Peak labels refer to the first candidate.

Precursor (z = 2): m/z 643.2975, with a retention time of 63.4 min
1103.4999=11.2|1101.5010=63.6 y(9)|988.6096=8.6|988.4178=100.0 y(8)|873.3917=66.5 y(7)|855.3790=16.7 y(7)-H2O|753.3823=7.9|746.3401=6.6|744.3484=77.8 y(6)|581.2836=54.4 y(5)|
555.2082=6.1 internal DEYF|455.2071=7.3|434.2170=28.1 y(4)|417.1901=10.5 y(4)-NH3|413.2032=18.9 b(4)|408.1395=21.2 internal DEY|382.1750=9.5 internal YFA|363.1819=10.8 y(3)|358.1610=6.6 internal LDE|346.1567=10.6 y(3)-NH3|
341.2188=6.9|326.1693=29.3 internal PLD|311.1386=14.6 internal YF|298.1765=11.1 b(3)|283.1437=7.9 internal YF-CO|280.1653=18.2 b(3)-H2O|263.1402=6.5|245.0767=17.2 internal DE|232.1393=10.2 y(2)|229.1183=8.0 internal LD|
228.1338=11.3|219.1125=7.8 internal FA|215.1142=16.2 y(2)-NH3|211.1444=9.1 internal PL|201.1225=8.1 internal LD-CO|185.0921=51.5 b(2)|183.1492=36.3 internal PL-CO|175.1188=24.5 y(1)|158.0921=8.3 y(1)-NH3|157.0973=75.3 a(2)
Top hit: SPLDEYFAMGR - 99%
Calculated mass: 1284.5809 Da
Error: -0.3 ppm
Bond coverage: 9 of 10
Organism: Madurella mycetomatis
Measured neutral mass: 1284.580 Da
Peptide ends: one end was not made by the enzyme

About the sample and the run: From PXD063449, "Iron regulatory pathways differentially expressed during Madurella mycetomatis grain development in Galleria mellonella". The sample comes from Madurella mycetomatis. Sample conditions: strain: MM55; material: mycelia; treatment: iron limitation; time: 7 days; medium: iron-deplete yeast nitrogen base with glucose and glutamine, pH 6.5; extract: SDS lysate, FASP tryptic digest. Digestion protease: trypsin. MS instrument: Q Exactive | fragmentation: HCD.